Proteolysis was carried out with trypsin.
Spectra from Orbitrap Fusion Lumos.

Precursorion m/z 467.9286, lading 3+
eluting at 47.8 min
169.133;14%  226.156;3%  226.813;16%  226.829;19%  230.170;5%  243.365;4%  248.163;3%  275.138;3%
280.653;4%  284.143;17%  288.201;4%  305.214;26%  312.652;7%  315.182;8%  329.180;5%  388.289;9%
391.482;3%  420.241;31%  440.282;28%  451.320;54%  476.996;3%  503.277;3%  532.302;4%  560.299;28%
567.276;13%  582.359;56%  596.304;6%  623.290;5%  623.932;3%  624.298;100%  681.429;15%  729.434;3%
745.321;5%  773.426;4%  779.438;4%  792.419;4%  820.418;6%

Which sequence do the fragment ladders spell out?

The precursor at m/z 467.9286, charge 3+, has a neutral mass of 1400.764 Da.

In the y series, reading runs from the C-terminus and begins at water plus a proton (19.018):
y1 451.320: +432.302 = K(+304.21)
y2 582.359: +131.039 = M
y3 681.429: +99.070 = V
The gap from the last y ion to the whole peptide (MH+) is 720.34, which corresponds to an unresolved gap

b series, reading in from the N-terminus, initial value a proton (1.007):
b1 420.241: +419.234 = D with the terminal +304.21
b2 567.276: +147.035 = M(+15.99)
b3 624.298: +57.022 = G
b5 820.418: +196.120 = maybe P + V; order not shown
The gap from the last b ion to the whole peptide (MH+, less water) is 563.34, which corresponds to maybe K(+304.21) + M; order not shown

Across the two ladders, b 624.298 to the complement of y 681.429: 97.05 = P

The matched peptide reads [TMTpro]-DM[Oxidation]GPVMK[TMTpro] and has a calculated mass of 1400.765 Da.

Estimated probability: 99%
Ion assignments: 305.214 whole tag | 420.241 b_1 | 451.320 y_1 | 503.277 b_2-CH4SO | 560.299 b_3-CH4SO | 567.276 b_2 | 582.359 y_2 | 596.304 a_3 | 624.298 b_3 | 681.429 y_3 | 792.419 a_5 | 820.418 b_5